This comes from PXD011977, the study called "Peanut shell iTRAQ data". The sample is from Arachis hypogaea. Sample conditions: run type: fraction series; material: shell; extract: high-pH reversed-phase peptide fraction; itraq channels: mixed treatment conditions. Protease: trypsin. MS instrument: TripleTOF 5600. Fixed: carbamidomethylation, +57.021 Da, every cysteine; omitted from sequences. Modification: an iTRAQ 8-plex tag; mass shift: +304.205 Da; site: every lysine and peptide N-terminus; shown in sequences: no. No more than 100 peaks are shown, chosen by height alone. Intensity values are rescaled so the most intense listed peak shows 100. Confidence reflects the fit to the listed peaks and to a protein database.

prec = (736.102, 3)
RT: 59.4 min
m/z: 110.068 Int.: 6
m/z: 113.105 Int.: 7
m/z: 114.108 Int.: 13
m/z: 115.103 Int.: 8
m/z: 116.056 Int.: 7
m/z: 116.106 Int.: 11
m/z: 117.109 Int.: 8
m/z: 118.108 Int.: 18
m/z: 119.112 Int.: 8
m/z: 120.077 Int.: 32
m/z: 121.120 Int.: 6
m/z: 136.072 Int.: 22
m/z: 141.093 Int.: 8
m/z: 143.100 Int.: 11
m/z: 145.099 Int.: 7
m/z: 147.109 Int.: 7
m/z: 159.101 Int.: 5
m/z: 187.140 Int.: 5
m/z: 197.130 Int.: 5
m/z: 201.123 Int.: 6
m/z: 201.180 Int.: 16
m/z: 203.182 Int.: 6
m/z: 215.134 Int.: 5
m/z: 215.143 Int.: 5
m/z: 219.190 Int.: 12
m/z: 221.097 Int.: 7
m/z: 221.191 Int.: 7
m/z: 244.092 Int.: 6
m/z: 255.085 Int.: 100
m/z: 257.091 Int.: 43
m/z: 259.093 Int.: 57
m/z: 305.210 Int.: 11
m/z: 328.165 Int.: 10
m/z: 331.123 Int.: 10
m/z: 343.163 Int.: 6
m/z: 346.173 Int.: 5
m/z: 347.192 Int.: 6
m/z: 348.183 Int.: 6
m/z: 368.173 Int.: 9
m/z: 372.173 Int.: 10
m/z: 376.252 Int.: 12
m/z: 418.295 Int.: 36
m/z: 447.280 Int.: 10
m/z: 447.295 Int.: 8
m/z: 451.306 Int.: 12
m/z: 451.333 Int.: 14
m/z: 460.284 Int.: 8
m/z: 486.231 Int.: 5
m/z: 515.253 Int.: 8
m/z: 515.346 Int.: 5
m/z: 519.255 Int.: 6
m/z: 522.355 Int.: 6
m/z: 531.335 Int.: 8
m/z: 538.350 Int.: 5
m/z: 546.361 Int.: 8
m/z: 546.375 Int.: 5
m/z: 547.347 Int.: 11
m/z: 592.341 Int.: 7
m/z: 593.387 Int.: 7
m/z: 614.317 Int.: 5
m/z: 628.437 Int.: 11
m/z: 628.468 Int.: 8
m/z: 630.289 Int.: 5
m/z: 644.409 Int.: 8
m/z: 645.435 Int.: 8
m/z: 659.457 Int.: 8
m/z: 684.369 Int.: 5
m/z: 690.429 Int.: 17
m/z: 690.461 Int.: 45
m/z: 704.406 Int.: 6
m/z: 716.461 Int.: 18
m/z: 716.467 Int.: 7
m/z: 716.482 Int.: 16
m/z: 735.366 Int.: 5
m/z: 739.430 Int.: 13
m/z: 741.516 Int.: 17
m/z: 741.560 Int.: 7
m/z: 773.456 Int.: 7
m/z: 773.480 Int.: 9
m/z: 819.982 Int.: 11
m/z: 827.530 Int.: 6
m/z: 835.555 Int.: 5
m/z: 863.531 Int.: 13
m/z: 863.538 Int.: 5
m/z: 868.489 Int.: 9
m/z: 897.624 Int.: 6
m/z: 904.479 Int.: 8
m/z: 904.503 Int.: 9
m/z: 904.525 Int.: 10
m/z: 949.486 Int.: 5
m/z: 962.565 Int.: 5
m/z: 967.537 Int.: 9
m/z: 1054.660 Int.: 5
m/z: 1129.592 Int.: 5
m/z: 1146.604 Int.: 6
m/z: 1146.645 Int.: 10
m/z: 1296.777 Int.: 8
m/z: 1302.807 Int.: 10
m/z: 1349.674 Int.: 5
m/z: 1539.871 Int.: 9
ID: LPLIVGYGNAMELALTAR - very likely
Calculated monoisotopic mass: 2205.2498 Da
Explained intensity: 19%
Backbone bonds with an ion: 11 of 17
Observed mass: 2205.284 Da
Residues the ladder does not order: V5-G6, G8-A10, L15-R18
Assigned peaks:
113.105  reporter ion
114.108  reporter ion
115.103  reporter ion
116.106  reporter ion
117.109  reporter ion
118.108  reporter ion
119.112  reporter ion
121.120  reporter ion
418.295  b1+
460.284  y4+
515.346  b2+
531.335  y5+
628.437  b3+
644.409  y6+
741.516  b4+
773.456  y7+
897.624  b6+
904.503  y8+
1129.592  y11-NH3+
1146.604  y11+
1349.674  y13-NH3+
Looks chimeric with: AAVLGFVGAPFTLASYVVEGGSSK, 4+, precursor 734.68. Ions: y2+ 538.350, b3+ 546.361, b5+ 716.467, y5+ 739.430, b6+ 863.531, y7+ 967.537